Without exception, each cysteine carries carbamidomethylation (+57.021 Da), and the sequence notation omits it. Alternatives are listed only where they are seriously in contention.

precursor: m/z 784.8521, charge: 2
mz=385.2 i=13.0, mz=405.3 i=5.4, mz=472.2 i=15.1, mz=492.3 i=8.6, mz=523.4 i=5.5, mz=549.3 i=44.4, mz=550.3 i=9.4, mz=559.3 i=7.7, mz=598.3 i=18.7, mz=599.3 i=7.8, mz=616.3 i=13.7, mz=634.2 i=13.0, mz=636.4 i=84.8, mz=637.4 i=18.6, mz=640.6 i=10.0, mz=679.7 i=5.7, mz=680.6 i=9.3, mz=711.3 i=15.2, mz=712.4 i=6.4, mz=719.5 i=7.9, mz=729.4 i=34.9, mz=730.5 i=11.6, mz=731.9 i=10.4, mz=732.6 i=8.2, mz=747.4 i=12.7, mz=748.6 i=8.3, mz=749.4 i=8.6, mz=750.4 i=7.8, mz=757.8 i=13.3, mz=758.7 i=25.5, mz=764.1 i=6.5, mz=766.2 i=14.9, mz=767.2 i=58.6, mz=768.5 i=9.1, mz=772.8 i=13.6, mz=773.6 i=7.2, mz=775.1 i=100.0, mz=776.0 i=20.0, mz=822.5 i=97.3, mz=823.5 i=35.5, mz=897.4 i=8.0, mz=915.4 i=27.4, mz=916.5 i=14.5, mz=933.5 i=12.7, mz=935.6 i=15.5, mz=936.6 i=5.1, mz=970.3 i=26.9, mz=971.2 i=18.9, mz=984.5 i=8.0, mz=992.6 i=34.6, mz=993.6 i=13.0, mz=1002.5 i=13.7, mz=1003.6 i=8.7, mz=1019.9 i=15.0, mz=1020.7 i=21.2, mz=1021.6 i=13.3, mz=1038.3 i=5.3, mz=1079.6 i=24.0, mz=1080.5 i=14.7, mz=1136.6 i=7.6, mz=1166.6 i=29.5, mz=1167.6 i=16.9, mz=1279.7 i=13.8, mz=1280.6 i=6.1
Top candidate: ECLSSGLWSGSETR 99%
Elemental formula: C64H101N19O25S
Monoisotopic mass: 1567.6937 Da
Mass error: -2.6 ppm
Explained intensity: 59%
Cleavages seen: 10 of 13
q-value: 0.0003
Protein's organism: Mus musculus
Observed mass: 1567.690 Da
Residues the ladder does not order: E1-C2, E12-R14
Fragment assignments:
385.2 → b3-H2O
405.3 → y3
472.2 → b4-H2O
492.3 → y4
549.3 → y5
550.3 → y5 isotope
559.3 → b5-H2O
616.3 → b6-H2O
634.2 → b6
636.4 → y6
637.4 → y6 isotope
640.6 → y12++
719.5 → a7
729.4 → b7-H2O
730.5 → b7-H2O isotope
747.4 → b7
822.5 → y7
823.5 → y7 isotope
915.4 → b8-H2O
916.5 → b8-H2O isotope
933.5 → b8
935.6 → y8
936.6 → y8 isotope
992.6 → y9
993.6 → y9 isotope
1002.5 → b9-H2O
1003.6 → b9-H2O isotope
1079.6 → y10
1080.5 → y10 isotope
1136.6 → a11
1166.6 → y11
1167.6 → y11 isotope
1279.7 → y12
1280.6 → y12 isotope

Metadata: Source species: Mus musculus. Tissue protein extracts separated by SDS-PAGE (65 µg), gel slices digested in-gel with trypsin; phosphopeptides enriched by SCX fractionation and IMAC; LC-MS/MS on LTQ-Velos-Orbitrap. Conditions of this sample: run type: fraction series; material: brain; extract: whole proteome, in-gel tryptic digest; fraction: 1. Enzyme: trypsin. Fragmented using CID. Fragment m/z values are accurate only to about 0.5.